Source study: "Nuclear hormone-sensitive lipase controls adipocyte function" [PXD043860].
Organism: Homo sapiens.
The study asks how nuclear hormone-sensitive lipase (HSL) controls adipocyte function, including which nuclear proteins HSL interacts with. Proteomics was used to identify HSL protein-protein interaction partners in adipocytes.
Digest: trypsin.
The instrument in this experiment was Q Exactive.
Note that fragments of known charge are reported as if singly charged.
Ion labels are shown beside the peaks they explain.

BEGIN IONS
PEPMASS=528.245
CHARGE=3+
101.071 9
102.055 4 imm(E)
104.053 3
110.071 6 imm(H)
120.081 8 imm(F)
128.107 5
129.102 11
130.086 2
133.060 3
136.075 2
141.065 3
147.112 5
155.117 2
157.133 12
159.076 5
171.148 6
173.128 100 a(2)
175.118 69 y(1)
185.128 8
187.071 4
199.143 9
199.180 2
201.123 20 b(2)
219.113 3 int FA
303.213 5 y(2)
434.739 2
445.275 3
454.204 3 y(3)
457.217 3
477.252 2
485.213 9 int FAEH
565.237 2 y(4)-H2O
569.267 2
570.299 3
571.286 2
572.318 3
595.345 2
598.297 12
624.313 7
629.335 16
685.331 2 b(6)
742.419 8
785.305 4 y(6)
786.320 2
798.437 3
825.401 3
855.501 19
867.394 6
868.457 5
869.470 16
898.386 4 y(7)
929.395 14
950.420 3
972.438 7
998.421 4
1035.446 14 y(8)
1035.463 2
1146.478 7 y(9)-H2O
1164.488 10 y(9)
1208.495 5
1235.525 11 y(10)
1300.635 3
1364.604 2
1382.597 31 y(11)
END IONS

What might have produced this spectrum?
TVFAEHISDEC[Trioxidation]KR
Confidence: probable